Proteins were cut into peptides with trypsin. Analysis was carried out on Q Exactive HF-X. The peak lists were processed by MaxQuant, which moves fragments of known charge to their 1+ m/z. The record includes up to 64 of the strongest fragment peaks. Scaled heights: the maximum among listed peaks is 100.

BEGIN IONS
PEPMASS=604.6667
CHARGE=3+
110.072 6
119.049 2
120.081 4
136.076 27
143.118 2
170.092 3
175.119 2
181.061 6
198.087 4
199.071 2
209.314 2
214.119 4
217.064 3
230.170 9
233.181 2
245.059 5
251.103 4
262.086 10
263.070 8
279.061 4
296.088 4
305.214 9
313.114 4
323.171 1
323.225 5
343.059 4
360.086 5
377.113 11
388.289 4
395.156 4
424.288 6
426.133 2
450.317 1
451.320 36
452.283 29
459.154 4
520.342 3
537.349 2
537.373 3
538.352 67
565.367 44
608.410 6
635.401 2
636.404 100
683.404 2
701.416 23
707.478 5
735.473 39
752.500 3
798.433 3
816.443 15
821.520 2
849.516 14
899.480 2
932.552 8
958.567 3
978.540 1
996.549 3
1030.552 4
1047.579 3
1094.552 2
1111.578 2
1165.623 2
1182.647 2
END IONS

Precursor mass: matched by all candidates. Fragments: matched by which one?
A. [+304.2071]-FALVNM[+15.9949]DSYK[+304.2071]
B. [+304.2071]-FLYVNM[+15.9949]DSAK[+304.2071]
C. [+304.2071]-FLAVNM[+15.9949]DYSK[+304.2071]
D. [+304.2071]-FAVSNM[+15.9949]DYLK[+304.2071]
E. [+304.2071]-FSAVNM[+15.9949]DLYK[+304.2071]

Option C, [+304.2071]-FLAVNM[+15.9949]DYSK[+304.2071]. Matches (b and y ions) = 9 for A, 3 for B, 11 for C, 2 for D and 2 for E.

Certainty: 0.99
Interpreted peaks: 120.08 (imm. F), 136.08 (imm. Y), 214.12 (internal VN), 251.10 (internal YS), 262.09 (internal NM[+15.9949]), 263.07 (internal M[+15.9949]D), 305.21 (cleaved tag), 377.11 (internal NM[+15.9949]D), 424.29 (a(1)), 426.13 (internal M[+15.9949]DY), 451.32 (y(1)), 452.28 (b(1)), 520.34 (y(2)-H2O), 537.37 (a(2)), 538.35 (y(2)), 565.37 (b(2)), 608.41 (a(3)), 636.40 (b(3)), 683.40 (y(3)-H2O), 701.42 (y(3)), 707.48 (a(4)), 735.47 (b(4)), 798.43 (y(4)-H2O), 816.44 (y(4)), 821.52 (a(5)), 849.52 (b(5)), 899.48 (y(5)-CH4SO), 932.55 (b(6)-CH4SO), 978.54 (b(6)-H2O), 996.55 (b(6)), 1047.58 (b(7)-CH4SO), 1094.55 (b(7)-NH3), 1111.58 (b(7))